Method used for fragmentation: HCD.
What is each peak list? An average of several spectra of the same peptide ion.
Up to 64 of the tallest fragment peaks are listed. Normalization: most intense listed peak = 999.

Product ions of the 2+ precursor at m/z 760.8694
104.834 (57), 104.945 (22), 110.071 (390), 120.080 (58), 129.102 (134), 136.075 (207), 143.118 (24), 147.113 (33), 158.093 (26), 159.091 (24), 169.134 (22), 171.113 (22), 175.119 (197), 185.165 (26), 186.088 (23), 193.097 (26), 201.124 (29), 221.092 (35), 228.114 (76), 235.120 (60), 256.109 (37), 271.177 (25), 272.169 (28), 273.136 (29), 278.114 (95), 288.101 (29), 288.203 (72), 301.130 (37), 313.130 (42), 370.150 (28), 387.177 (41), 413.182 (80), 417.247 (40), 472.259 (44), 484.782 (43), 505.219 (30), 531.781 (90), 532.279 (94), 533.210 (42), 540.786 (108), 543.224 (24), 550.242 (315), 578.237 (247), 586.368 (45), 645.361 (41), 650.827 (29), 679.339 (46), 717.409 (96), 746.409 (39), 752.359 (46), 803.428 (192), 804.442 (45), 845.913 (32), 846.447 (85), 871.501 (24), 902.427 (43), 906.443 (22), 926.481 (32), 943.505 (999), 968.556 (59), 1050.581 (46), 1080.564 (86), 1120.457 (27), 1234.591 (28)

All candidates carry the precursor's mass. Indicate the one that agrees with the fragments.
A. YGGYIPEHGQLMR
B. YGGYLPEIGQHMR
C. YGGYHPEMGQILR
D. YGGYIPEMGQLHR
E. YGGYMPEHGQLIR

YGGYHPEMGQILR, choice C.

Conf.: 0.99
Marked peaks: imm H = 110.07 | imm Y = 136.08 | y1-NH3 = 158.09 | y1 = 175.12 | int. GQ = 186.09 | a2 = 193.10 | b2 = 221.09 | int. HP = 235.12 | y2-NH3 = 271.18 | int. YH-CO = 273.14 | b3 = 278.11 | y2 = 288.20 | int. YH = 301.13 | y8++ = 472.26 | y9-H2O++ = 531.78 | y9-H2O++ isotope = 532.28 | y9++ = 540.79 | int. PEMGQ = 543.22 | a5 = 550.24 | b5 = 578.24 | y5 = 586.37 | y11++ = 650.83 | y12++ = 679.34 | y6 = 717.41 | precursor-NH3++ = 752.36 | y7 = 846.45 | y8-NH3 = 926.48 | y8 = 943.51 | y9 = 1080.56 | b10 = 1120.46